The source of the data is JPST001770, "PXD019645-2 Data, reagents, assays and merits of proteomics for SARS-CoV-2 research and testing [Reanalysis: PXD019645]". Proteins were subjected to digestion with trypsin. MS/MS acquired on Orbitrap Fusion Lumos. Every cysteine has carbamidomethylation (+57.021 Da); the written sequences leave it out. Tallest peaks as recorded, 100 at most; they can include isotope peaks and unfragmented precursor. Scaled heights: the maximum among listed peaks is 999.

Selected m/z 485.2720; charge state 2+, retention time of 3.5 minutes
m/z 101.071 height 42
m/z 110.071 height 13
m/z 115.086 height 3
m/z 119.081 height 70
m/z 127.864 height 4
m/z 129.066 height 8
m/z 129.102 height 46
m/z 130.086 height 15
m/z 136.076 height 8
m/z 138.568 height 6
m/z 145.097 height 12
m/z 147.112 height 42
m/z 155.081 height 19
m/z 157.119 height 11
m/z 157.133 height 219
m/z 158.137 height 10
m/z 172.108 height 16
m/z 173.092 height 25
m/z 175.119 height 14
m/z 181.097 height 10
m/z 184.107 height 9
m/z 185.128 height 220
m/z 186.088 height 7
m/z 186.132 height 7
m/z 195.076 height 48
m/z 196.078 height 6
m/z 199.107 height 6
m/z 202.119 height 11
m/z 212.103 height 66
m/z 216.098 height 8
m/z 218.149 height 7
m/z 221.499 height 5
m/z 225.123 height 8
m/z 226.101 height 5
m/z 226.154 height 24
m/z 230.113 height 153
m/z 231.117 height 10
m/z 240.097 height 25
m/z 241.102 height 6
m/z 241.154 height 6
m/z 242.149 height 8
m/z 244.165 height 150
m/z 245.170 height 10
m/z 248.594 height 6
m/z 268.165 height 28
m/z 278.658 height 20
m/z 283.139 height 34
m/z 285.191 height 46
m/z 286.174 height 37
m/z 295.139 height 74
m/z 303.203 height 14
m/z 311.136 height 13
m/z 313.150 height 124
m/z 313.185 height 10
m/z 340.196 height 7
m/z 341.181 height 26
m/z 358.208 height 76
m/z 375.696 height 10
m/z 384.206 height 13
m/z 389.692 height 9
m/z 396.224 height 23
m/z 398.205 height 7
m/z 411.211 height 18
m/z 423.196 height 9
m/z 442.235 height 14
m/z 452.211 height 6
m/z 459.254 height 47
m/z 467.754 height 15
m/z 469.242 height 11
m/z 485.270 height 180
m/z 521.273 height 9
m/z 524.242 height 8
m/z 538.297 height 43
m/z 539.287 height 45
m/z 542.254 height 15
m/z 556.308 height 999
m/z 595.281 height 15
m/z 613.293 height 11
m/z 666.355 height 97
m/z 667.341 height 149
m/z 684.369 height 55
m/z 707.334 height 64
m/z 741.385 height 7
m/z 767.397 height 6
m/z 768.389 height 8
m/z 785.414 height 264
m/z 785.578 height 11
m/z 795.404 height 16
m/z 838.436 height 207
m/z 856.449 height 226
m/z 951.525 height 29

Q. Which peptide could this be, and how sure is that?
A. IATQPTNPK (99%)

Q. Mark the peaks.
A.
* 147.112 = y1
* 244.165 = y2
* 358.208 = y3
* 459.254 = y4
* 556.308 = y5
* 278.658 = y5²⁺
* 684.369 = y6
* 785.414 = y7
* 856.449 = y8
* 185.128 = b2
* 286.174 = b3
* 129.102 = y1-H2O
* 130.086 = y1-NH3
* 226.154 = y2-H2O
* 340.196 = y3-H2O
* 341.181 = y3-NH3
* 538.297 = y5-H2O
* 666.355 = y6-H2O
* 667.341 = y6-NH3
* 767.397 = y7-H2O
* 768.389 = y7-NH3
* 384.206 = y7-H2O²⁺
* 838.436 = y8-H2O
* 268.165 = b3-H2O
* 396.224 = b4-H2O
* 157.133 = a2
* 485.270 = parent²⁺
* 145.097 = internal AT-CO
* 155.081 = internal AT-H2O
* 173.092 = internal AT
* 181.097 = internal PT-H2O
* 184.107 = internal NP-CO
* 199.107 = internal PT
* 202.119 = internal TQ-CO
* 212.103 = internal NP
* 216.098 = internal TN
* 230.113 = internal TQ
* 295.139 = internal PTN-H2O
* 313.150 = internal PTN
* 398.205 = internal ATQP
* 101.071 = imm. Q
* 158.137 = a2 M+1
* 186.132 = b2 M+1
* 231.117 = internal TQ M+1
* 245.170 = y2 M+1

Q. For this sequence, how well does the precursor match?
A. Taking 485.2718 as the calculated m/z, the error equals +0.4 ppm.

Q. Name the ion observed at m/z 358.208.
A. The peak at m/z 358.208 is the ion y3, which here means the last 3 residues (NPK), charge 1+.